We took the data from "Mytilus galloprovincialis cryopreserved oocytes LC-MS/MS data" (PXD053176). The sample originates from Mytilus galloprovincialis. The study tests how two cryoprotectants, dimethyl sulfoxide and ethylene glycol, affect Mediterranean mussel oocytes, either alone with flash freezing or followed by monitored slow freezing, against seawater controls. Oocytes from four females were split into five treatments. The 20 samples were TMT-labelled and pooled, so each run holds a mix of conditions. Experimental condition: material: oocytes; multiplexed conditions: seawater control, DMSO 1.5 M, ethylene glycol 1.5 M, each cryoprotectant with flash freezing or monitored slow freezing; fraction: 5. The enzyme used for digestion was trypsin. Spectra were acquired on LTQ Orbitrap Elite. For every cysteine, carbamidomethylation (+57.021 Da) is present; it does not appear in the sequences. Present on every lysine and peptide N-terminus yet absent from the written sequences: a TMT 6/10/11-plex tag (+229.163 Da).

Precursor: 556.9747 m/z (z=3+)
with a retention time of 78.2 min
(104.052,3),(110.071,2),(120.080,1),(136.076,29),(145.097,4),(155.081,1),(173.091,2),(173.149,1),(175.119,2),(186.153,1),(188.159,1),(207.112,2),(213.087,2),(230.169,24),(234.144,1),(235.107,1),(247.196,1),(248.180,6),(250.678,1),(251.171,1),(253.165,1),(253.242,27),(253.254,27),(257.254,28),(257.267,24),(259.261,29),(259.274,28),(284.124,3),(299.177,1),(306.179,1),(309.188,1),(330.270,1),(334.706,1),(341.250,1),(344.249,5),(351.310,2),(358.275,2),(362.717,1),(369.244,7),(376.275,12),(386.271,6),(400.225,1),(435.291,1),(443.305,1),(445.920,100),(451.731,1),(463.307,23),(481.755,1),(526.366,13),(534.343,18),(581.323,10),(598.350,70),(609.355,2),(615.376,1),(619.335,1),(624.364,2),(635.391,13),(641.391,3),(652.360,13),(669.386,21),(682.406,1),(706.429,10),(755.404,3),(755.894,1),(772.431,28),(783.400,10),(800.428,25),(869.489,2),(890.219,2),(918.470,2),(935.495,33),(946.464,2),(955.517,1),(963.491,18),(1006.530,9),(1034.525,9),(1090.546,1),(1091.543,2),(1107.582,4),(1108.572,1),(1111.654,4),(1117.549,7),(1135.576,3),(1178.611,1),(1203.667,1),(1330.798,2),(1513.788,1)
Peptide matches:
* RPDAMYATASK	almost certain, 99%
Elemental formula: C67[13C]8H123N17[15N]2O21S | Mass error: -2.9 ppm | Explained intensity: 52% | Protein match: Metabotropic glutamate receptor 2/3 (MGAL_10B023815, A0A8B6FUF6) | Protein positions: 907-917 | Protein's organism: Mytilus galloprovincialis | Measured neutral mass: 1667.902 Da
Fragment matches: 104.052 immonium M, 136.076 immonium Y, 230.169 intact tag, 284.124 internal PDA, 358.275 a1, 376.275 y1, 386.271 b1, 463.307 y2, 534.343 y3, 581.323 b3-NH3, 598.350 b3, 635.391 y4, 641.391 a4, 652.360 b4-NH3, 669.386 b4, 706.429 y5, 772.431 a5, 783.400 b5-NH3, 800.428 b5, 869.489 y6, 935.495 a6, 946.464 b6-NH3, 963.491 b6, 1006.530 a7, 1034.525 b7, 1107.582 a8, 1135.576 b8